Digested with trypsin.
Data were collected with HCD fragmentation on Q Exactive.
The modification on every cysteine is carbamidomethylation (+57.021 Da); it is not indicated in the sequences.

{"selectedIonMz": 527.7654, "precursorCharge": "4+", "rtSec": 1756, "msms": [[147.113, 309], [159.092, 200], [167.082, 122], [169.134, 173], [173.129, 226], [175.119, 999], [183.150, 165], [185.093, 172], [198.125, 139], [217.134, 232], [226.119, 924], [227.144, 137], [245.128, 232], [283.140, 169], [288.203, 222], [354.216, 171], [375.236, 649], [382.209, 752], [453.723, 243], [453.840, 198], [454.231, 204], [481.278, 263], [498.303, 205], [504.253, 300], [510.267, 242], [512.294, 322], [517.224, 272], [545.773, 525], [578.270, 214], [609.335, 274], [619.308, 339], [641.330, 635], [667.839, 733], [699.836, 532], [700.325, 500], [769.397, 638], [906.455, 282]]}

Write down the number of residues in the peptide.
It contains 18 residues.

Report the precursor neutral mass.
2107.032 Da, calculated as (m/z − 1.00728) × 4.

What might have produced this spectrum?
VPQGVQTPFM[+15.9949]THQEHSIR
Certainty: 0.99

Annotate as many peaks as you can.
y1 (175.119); internal-PQ (226.119); b4 (382.209); y3 (375.236); y6 (769.397); y5 (641.330); y11 2+ (699.836); y4 (512.294); y8 2+ (504.253); y7 (906.455); b6 (609.335); b5 (481.278); internal-PQGVQ (510.267); internal-PF-CO (217.134); internal-PF (245.128); y2 (288.203); a2 (169.134); a4 (354.216); internal-PQG (283.140); internal-PQ-CO (198.125)

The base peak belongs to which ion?
The peak at m/z 175.119 is y1: the last residue (R), charge 1+.

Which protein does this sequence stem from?
Lysine-specific demethylase 9 (RSBN1, Q5VWQ0), residues 329 to 346.